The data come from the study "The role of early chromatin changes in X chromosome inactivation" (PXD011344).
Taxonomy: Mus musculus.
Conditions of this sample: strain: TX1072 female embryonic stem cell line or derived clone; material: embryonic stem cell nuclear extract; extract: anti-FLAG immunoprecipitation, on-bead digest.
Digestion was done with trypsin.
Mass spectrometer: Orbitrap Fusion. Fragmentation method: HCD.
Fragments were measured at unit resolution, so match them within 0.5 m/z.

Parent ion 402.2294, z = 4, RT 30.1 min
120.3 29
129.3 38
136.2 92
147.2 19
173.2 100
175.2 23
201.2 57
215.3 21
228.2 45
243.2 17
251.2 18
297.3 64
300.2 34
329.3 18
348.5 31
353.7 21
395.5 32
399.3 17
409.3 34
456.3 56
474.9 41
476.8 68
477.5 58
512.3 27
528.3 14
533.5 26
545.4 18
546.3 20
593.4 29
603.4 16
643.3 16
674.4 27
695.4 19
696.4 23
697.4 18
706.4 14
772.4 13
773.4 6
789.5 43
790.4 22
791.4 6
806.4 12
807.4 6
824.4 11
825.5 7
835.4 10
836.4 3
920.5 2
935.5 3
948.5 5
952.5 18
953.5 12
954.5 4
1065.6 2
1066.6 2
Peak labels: 129.3 -> y1-H2O | 136.2 -> Y immonium | 147.2 -> y1 | 173.2 -> a2 | 201.2 -> b2 | 300.2 -> b3 | 395.5 -> y6(2+) | 409.3 -> b7(2+) | 476.8 -> y7(2+) | 528.3 -> y4-NH3 | 533.5 -> y8(2+) | 545.4 -> y4 | 674.4 -> y5 | 772.4 -> y6-NH3 | 773.4 -> y6-NH3 isotope | 789.5 -> y6 | 790.4 -> y6 isotope | 935.5 -> y7-NH3 | 952.5 -> y7 | 953.5 -> y7 isotope | 1065.6 -> y8
Ranking:
1. SIVQIIYDENRKK - tentative, 50%
2. SLVQIIYDENRKK - tentative, 50%
These differ only by I and L, which have the same mass.
Measured neutral mass: 1604.888 Da